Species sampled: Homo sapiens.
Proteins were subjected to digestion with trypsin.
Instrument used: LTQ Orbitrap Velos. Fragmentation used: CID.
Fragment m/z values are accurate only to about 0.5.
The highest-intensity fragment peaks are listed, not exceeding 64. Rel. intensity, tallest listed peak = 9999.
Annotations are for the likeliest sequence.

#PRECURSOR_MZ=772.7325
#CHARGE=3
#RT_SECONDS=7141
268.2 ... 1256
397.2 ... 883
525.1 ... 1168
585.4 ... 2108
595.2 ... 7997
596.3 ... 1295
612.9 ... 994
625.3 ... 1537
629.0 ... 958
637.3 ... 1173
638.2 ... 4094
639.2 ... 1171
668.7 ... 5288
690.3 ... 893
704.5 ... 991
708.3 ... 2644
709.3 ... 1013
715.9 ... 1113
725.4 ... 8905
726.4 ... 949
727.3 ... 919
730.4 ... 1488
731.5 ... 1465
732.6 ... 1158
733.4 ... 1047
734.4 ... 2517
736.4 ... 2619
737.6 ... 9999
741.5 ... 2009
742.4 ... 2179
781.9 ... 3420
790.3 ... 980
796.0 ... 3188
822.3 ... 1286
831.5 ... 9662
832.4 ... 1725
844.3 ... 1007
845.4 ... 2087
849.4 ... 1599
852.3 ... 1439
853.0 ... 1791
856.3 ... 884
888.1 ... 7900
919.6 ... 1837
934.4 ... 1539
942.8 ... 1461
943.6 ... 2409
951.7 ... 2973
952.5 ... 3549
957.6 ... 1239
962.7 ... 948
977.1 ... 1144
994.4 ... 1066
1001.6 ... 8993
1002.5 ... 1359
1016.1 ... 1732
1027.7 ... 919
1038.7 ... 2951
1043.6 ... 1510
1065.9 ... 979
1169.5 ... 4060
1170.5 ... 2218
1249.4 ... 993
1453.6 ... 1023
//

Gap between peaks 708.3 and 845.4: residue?
The gap is 137.1, which matches histidine (H), residue mass 137.1.

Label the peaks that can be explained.
268.2 [y2 +SR(+6)], 397.2 [y3 +E], 595.2 [y5 +PT], 708.3 [y6 +L], 845.4 [y7 +H], 1249.4 [y10 +C(cam)ED], 625.3 [y10++], 668.7 [y11++ +S], 725.4 [y12++ +L], 781.9 [y13++ +I], 831.5 [y14++ +V], 888.1 [y15++ +L], 952.5 [y16++ +Q], 1001.6 [y17++ +V], 690.3 [y6-H2O], 637.3 [b5-H2O], 638.2 [b5-NH3], 849.4 [b7-H2O], 796.0 [b13-H2O++], 1016.1 [b17-H2O++], 525.1 [b4-NH3 or b9-H2O++], 736.4 [b12++ or b6-H2O], 596.3 [y5 M+1], 639.2 [b5-NH3 M+1], 709.3 [y6 M+1]

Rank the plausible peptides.
  QWVQLVILSC(cam)EDHLPTESR(+6) [0.99]

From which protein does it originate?
tRNA (32-2'-O)-methyltransferase regulator THADA (THADA, Q6YHU6), residues 1681 to 1699.

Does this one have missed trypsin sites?
No missed sites.

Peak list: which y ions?
y2, y3, y5, y6, y7, y10, y11, y12, y13, y14, y15, y16 and y17.